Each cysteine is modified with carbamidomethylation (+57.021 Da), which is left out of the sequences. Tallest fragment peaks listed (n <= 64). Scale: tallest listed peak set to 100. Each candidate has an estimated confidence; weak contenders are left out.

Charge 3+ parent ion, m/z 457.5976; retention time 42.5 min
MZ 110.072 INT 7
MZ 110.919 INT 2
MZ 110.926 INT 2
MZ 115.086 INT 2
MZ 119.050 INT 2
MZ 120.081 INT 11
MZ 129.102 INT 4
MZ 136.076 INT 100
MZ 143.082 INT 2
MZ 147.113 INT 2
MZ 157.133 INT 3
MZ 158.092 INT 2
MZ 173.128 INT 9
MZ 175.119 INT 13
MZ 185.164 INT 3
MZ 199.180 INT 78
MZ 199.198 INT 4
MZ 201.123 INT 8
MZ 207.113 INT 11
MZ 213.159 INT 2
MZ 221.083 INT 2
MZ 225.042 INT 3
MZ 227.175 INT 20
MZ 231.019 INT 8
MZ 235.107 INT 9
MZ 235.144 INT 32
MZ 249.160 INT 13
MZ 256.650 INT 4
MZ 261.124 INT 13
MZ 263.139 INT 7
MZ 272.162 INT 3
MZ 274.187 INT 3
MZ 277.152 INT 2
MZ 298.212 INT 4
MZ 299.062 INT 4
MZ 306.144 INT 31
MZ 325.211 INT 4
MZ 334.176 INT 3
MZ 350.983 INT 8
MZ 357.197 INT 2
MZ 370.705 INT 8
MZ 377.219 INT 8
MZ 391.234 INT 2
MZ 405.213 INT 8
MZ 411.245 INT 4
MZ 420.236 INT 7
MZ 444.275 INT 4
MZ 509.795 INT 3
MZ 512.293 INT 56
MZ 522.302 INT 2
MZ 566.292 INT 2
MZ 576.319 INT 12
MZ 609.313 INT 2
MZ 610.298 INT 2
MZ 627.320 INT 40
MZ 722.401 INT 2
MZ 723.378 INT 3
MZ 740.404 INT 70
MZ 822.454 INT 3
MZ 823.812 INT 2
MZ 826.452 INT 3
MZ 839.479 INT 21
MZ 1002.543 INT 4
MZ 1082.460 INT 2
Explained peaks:
175.12	y1 +R
274.19	y2 +V
411.25	y3 +H
512.29	y4 +T
256.65	y4++
627.32	y5 +D
740.40	y6 +I
370.71	y6++
839.48	y7 +V
420.24	y7++
1002.54	y8 +Y
227.18	b2 +LI
298.21	b3 +A
158.09	y1-NH3
609.31	y5-H2O
610.30	y5-NH3
723.38	y6-NH3
199.18	a2
115.09	internal-AA-CO
143.08	internal-AA
185.16	internal-VI-CO
207.11	internal-AY-CO
213.16	internal-VI
235.11	internal-AY
235.14	internal-YV-CO
263.14	internal-YV
306.14	internal-AAY
334.18	internal-AYV
405.21	internal-AAYV
110.07	H immonium
136.08	Y immonium
Possible sequences: {"LIAAYVIDTHVR": 0.99}
PTMs: none
Molecular formula: C63H103N17O17
Calculated mass: 1369.7718 Da
Matched intensity: 78%
Source protein: Cell adhesion molecule CEACAM21 (CEACAM21, Q3KPI0)
Position in protein: 78-89
Neutral mass: 1369.771 Da
Order taken from the database: none

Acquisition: Sampled organism(s): Homo sapiens. Fragmentation technique: HCD.